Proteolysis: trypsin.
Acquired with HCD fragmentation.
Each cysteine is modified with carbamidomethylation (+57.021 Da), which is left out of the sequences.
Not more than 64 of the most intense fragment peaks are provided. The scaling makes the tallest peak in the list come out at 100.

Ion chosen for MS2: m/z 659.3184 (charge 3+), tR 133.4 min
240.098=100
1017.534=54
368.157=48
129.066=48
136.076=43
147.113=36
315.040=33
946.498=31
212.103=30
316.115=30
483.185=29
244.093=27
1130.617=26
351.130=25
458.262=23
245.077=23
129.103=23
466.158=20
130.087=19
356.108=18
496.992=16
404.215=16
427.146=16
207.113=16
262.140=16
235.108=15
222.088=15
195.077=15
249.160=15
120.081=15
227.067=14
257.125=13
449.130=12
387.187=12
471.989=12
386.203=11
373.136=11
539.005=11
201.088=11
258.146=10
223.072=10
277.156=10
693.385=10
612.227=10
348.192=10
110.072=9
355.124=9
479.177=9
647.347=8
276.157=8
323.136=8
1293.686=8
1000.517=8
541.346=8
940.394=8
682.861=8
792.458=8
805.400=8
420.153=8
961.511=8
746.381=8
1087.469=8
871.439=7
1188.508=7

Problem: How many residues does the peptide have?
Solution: Length: 17 residues.

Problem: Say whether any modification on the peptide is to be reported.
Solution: Yes, cyclisation to pyroglutamate on the N-terminus.

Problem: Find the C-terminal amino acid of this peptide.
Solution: It is lysine (K).

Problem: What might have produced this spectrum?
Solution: [-17.0265]-QQQDEAYLASLRADQEK
P(correct): 0.99

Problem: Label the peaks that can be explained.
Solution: {"147.113": "y1", "276.157": "y2", "404.215": "y3", "746.381": "y6", "946.498": "y8", "1017.534": "y9", "1130.617": "y10", "1293.686": "y11", "647.347": "y11++", "682.861": "y12++", "240.098": "b2", "368.157": "b3", "483.185": "b4", "612.227": "b5", "129.103": "y1-H2O", "130.087": "y1-NH3", "258.146": "y2-H2O", "386.203": "y3-H2O", "387.187": "y3-NH3", "1000.517": "y9-NH3", "222.088": "b2-H2O", "223.072": "b2-NH3", "351.130": "b3-NH3", "466.158": "b4-NH3", "212.103": "a2", "201.088": "int(EA)", "207.113": "int(AY-CO)", "227.067": "int(DE-H2O)", "235.108": "int(AY)", "244.093": "int(QD)", "245.077": "int(DE)", "249.160": "int(YL-CO)", "257.125": "int(QQ)", "277.156": "int(YL)", "316.115": "int(DEA)", "348.192": "int(AYL)", "355.124": "int(QDE-H2O)", "373.136": "int(QDE)", "479.177": "int(DEAY)", "136.076": "immonium Y"}

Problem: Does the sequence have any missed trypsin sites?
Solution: missed=1; after R12.